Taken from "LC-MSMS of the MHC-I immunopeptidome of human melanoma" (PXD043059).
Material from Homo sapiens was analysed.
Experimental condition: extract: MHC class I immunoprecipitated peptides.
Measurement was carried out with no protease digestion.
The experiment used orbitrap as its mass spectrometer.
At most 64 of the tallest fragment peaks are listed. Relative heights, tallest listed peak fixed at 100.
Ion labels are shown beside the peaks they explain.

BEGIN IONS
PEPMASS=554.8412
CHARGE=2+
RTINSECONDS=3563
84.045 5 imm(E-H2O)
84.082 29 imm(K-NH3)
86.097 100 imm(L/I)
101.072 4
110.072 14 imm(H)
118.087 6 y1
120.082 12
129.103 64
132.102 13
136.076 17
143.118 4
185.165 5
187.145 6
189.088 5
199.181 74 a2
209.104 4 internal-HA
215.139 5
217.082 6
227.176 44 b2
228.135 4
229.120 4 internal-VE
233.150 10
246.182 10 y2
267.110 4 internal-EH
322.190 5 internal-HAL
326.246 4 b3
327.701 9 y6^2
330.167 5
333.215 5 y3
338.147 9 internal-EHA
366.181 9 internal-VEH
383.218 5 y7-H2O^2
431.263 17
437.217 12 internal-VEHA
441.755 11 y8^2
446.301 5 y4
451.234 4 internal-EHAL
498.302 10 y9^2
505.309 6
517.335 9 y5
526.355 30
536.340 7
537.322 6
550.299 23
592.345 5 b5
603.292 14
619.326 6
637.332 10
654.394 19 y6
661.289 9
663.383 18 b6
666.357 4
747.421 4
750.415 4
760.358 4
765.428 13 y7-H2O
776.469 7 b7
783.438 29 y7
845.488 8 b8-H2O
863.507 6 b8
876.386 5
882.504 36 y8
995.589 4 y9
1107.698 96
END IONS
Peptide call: LLVEHALSKV
Estimated confidence: secure
Modifications: none; Intensity explained: 57%; Bond coverage: 9 of 9; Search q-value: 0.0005; Protein match: Staphylococcal nuclease domain-containing protein 1 (SND1, Q7KZF4); Location: 621-630; Organism: Homo sapiens